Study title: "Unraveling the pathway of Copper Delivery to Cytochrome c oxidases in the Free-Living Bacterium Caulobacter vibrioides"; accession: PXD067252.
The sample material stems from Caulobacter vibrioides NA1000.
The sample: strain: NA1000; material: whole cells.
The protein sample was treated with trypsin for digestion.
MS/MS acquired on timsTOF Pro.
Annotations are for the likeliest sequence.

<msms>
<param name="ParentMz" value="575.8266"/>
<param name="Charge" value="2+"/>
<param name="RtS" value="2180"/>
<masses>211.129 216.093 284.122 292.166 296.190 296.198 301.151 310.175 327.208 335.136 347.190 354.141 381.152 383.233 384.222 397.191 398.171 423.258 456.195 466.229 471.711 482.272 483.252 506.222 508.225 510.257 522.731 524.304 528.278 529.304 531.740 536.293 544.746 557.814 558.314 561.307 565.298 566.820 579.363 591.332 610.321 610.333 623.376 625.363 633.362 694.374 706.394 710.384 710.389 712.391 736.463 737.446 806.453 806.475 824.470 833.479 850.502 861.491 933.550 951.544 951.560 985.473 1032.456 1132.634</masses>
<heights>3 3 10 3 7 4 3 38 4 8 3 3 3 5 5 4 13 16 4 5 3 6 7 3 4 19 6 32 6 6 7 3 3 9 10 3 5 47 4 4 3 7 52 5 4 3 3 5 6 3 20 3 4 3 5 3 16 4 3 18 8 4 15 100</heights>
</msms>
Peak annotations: y2 +YK 310.175; y3 +L 423.258; y4 +T 524.304; y5 +V 623.376; y6 +L 736.463; y7 +N 850.502; y8 +T 951.544; b3 +QAT 301.151; b5 +NL 528.278; y2-H2O 292.166; y7-NH3 833.479; y8-H2O 933.550; b3-NH3 284.122; b4-H2O 397.191; b4-NH3 398.171; b6-NH3 610.321; b7-H2O 710.384; prec-H2O(2+) 566.820
First choice: QATNLVTLYK (0.99)
Molecular formula: C52H87N13O16; Error: -0.6 ppm; Explained intensity: 47%; Bond coverage: 7 of 9; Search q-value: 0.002; Protein: Outer membrane efflux protein (CCNA_00849, A0A0H3C7Y7); Position in protein: 449-458